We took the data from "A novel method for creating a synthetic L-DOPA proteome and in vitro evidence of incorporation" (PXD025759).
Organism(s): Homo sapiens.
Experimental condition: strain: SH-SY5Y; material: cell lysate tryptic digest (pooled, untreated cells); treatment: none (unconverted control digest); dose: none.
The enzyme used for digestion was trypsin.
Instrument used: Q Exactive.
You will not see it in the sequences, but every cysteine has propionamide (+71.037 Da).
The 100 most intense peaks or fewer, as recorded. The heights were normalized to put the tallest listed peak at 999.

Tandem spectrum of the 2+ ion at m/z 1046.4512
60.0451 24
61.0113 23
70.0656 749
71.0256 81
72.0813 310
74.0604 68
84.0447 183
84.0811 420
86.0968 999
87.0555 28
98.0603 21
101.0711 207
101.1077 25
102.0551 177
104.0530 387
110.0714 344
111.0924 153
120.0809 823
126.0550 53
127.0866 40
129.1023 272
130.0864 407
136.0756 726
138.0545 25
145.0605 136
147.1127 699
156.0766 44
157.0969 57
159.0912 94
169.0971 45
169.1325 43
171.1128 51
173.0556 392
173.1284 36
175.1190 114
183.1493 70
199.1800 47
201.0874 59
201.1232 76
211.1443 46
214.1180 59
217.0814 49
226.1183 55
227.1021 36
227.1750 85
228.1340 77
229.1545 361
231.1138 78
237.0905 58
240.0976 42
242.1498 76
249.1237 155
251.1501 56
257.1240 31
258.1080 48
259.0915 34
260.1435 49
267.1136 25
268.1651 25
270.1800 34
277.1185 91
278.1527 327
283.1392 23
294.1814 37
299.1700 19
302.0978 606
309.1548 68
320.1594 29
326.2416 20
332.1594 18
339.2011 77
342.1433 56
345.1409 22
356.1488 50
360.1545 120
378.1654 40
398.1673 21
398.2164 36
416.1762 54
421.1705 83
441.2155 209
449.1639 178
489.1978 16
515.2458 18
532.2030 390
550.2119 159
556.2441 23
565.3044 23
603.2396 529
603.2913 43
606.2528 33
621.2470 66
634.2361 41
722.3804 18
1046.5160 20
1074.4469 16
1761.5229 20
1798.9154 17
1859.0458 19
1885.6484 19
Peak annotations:
ion	m/z
y1	147.11
y2	278.15
y3	441.22
y4	556.24
y8	1074.45
y9^2	606.25
b1	173.06
b2	302.10
b3	449.16
b4	550.21
b5	621.25
y1-H2O	129.10
y1-NH3	130.09
y2-H2O	260.14
b4-H2O	532.20
b5-H2O	603.24
a1	145.06
a3	421.17
int. PE	227.10
int. FT-H2O	231.11
int. FT	249.12
int. LH	251.15
int. EE	259.09
int. EF	277.12
int. FTA	320.16
int. EFT-H2O	360.15
int. EFT	378.17
int. FLH	398.22
int. PEEYD	634.24
imm. P	70.07
imm. T	74.06
imm. E-H2O	84.04
imm. K-NH3	84.08
imm. L/I	86.10
imm. K	101.11
imm. E	102.06
imm. M	104.05
imm. H	110.07
imm. F	120.08
imm. Y	136.08
First choice: [+43.0058]-EEFTAFLHPEEYDYMK
Match confidence: highly likely, 90%
Modifications: carbamylation on the N-terminus; Molecular formula: C96H130N20O31S; Calculated monoisotopic mass: 2090.8932 Da; Precursor error: -2.5 ppm; Precursor neutral mass: 2090.888 Da